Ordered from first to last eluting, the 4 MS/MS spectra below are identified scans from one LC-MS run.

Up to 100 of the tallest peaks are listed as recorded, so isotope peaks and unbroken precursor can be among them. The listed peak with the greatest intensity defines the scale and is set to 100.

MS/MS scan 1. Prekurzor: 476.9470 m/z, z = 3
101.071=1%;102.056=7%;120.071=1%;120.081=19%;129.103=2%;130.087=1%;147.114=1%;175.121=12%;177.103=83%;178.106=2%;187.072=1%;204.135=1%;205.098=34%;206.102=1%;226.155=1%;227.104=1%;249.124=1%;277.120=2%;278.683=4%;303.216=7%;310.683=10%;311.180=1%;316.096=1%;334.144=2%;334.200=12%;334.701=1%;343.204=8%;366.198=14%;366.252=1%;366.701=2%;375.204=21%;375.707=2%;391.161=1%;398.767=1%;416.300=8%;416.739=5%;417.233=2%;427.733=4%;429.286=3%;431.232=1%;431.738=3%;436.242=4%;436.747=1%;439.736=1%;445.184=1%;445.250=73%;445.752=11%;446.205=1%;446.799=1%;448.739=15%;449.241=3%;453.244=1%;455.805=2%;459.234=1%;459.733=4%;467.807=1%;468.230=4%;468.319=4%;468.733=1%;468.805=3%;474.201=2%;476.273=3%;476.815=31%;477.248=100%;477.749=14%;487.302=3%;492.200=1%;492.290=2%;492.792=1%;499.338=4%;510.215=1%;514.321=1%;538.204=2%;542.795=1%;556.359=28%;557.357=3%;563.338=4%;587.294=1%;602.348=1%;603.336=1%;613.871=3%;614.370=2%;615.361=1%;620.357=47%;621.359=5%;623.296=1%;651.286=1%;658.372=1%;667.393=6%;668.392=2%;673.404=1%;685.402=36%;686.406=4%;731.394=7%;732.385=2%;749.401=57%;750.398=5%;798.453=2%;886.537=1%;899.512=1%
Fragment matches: 147.114 = y1+, 204.135 = y2+, 429.286 = y4+, 514.321 = y9++, 613.871 = y11++, 129.103 = y1-H2O+, 130.087 = y1-NH3+, 101.071 = imm(Q), 614.370 = y11++ M+1
Hits:
1) TTAQLTIRDPKGK [good]
Error: +6.7 ppm
Explained intensity: 2%
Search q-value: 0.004
Measured neutral mass: 1427.819 Da
Further peaks fit a co-eluting peptide: GFEGM(+15.99)IKR, 2+, precursor 477.25. Ions: 175.121 = y1+, 205.098 = b2+, 303.216 = y2+, 391.161 = b4+, 416.300 = y3+, 620.357 = y5+, 749.401 = y6+

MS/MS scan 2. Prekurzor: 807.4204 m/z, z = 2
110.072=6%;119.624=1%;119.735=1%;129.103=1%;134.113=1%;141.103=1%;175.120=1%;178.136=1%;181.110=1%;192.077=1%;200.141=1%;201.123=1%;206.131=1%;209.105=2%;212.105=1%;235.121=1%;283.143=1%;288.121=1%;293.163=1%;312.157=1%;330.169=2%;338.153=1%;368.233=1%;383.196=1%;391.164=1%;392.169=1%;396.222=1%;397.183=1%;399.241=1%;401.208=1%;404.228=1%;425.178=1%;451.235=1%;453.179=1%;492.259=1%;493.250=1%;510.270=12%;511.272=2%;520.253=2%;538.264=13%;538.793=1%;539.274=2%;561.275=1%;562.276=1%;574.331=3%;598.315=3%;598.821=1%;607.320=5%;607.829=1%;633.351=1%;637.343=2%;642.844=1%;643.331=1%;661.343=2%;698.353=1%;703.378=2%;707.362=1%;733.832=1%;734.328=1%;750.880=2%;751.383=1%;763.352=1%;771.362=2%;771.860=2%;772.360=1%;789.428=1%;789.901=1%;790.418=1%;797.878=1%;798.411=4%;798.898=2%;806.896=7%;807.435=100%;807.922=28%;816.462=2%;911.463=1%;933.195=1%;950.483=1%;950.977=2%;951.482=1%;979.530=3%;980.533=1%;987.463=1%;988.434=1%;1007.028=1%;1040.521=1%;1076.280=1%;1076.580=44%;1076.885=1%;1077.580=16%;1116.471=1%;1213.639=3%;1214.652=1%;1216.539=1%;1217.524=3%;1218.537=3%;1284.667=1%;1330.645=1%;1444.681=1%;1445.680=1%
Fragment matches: 175.120 = y1+, 404.228 = y4+, 574.331 = y6+, 703.378 = y7+, 816.462 = y8+, 979.530 = y9+, 1076.580 = y10+, 538.793 = y10++, 1213.639 = y11+, 607.320 = y11++, 1284.667 = y12+, 642.844 = y12++, 707.362 = y13++, 750.880 = y14++, 201.123 = b2+, 330.169 = b3+, 401.208 = b4+, 538.264 = b5+, 911.463 = b8+, 1040.521 = b9+, 598.315 = y11-H2O++, 698.353 = y13-H2O++, 312.157 = b3-H2O+, 383.196 = b4-H2O+, 520.253 = b5-H2O+, 510.270 = a5+, 798.411 = parent-H2O++, 798.898 = parent-NH3++, 181.110 = internal-AH-CO, 209.105 = internal-AH, 235.121 = internal-HP, 288.121 = internal-SEA, 425.178 = internal-SEAH, 511.272 = internal-HPYL, 110.072 = imm(H), 598.821 = y11-H2O++ M+1, 751.383 = y14++ M+1, 980.533 = y9+ M+1, 1077.580 = y10+ M+1, 1214.652 = y11+ M+1
Hits:
1) LSEAHPYLEGIGTAR [firm]
Error: +3.3 ppm
Explained intensity: 43%
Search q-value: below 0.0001
Measured neutral mass: 1612.826 Da

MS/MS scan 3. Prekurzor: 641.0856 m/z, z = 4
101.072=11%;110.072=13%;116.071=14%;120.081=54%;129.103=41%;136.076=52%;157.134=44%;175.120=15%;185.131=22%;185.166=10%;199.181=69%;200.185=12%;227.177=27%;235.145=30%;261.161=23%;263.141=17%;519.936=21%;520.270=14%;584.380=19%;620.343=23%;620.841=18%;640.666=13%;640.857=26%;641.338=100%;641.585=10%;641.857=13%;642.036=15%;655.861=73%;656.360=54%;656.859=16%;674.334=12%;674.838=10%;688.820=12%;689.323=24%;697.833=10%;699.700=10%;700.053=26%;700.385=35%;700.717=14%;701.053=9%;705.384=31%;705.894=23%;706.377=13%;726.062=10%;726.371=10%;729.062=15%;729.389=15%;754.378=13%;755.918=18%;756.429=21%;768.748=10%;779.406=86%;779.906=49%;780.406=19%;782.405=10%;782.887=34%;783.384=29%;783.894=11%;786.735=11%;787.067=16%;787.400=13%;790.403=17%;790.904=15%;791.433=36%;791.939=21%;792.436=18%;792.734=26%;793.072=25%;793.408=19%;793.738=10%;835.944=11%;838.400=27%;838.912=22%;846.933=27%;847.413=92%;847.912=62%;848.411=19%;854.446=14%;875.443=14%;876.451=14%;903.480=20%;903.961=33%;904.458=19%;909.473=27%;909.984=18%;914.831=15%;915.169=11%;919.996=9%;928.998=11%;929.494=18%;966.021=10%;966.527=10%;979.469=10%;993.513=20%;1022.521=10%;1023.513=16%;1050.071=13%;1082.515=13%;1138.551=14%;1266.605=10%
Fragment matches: 175.120 = y1+, 1082.515 = y9+, 674.334 = y11++, 779.406 = y13++, 519.936 = y13+++, 835.944 = y14++, 909.473 = y15++, 966.021 = y16++, 726.371 = b7-H2O+, 101.072 = a1+, 854.446 = parent+++, 110.072 = imm(H), 120.081 = imm(F), 520.270 = y13+++ M+1, 674.838 = y11++ M+1, 779.906 = y13++ M+1, 780.406 = y13++ M+2, 966.527 = y16++ M+1
Hits:
1) QSGNPFIFIPLHKGSDKFMNQR [good]
Error: +4.8 ppm
Explained intensity: 17%
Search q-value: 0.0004
Measured neutral mass: 2560.313 Da

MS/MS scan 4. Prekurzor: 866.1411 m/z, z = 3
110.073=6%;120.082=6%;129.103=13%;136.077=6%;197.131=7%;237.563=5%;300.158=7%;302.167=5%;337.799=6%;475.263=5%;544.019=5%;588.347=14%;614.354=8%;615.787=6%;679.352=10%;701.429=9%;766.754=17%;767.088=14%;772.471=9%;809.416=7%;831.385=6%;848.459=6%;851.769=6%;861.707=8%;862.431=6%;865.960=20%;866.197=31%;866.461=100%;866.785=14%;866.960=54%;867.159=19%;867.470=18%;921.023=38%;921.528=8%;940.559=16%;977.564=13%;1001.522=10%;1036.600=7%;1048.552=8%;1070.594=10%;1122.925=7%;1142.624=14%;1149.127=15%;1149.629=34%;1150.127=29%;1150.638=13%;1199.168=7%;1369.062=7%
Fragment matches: 475.263 = y5+, 588.347 = y6+, 701.429 = y7+, 772.471 = y8+, 940.559 = y10+, 1149.127 = y22++, 300.158 = b3+, 1036.600 = y11-H2O+, 120.082 = imm(F), 1149.629 = y22++ M+1, 1150.127 = y22++ M+2, 1150.638 = y22++ M+3
Hits:
1) EGLPEEEAFRAITVNPAAILGVSGR [good]
Error: +13.8 ppm
Explained intensity: 24%
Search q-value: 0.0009
Measured neutral mass: 2595.401 Da

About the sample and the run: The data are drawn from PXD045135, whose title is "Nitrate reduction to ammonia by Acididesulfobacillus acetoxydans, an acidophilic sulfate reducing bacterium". Origin (species): Acididesulfobacillus acetoxydans. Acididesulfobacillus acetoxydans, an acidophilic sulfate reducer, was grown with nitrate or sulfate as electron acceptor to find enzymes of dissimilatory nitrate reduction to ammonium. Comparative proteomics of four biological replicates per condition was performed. The sample: strain: DSM 29876; material: cells; medium: anoxic basal medium with glycerol and yeast extract; time: mid-exponential phase; treatment: sulfate as electron acceptor (20 mM sulfate). Digestion enzyme: trypsin. Which instrument and fragmentation? Orbitrap Exploris 480 and HCD.